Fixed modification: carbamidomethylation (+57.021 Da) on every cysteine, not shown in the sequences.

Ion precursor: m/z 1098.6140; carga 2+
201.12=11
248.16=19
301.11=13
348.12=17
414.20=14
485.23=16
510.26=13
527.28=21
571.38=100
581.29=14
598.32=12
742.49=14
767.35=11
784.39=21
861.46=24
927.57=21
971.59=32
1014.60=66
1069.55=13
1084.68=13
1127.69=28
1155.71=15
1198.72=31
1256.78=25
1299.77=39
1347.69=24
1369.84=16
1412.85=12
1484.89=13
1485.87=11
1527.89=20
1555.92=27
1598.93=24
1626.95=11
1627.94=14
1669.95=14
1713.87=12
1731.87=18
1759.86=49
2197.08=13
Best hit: LLDNAAADLTAISGQK[Carbamyl]PLITK (90%)
PTMs: carbamylation on K16
Bonds covered: 12 of 20
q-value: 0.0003
Observed mass: 2195.213 Da
Stretches of unproven order: L1-A5, G14-Q15, P17-I19, T20-K21
Annotated peaks:
201.12=11 = internal IS
248.16=19 = y2
301.11=13 = internal DNA
348.12=17 = ?
414.20=14 = internal LDNA
485.23=16 = ?
510.26=13 = b5-NH3
527.28=21 = b5
571.38=100 = y5
581.29=14 = b6-NH3
598.32=12 = b6
742.49=14 = y6
767.35=11 = b8-NH3
784.39=21 = b8
861.46=24 = ?
927.57=21 = y8
971.59=32 = ?
1014.60=66 = y9
1069.55=13 = b11
1084.68=13 = ?
1127.69=28 = y10
1155.71=15 = ?
1198.72=31 = y11
1256.78=25 = ?
1299.77=39 = y12
1347.69=24 = ?
1369.84=16 = ?
1412.85=12 = y13
1484.89=13 = ?
1485.87=11 = ?
1527.89=20 = y14
1555.92=27 = ?
1598.93=24 = y15
1626.95=11 = ?
1627.94=14 = ?
1669.95=14 = y16
1713.87=12 = ?
1731.87=18 = ?
1759.86=49 = ?
2197.08=13 = ?

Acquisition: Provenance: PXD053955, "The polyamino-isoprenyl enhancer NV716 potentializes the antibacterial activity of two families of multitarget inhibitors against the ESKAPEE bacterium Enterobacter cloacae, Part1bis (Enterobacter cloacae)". The biological source of the sample is Enterobacter cloacae. The sample: strain: ATCC 23355; material: cell lysate; extract: streptavidin enrichment of click-labelled proteins. Digest: trypsin. Data acquired on Q Exactive Plus. Fragments with a clear isotope pattern were recalculated as singly charged ions.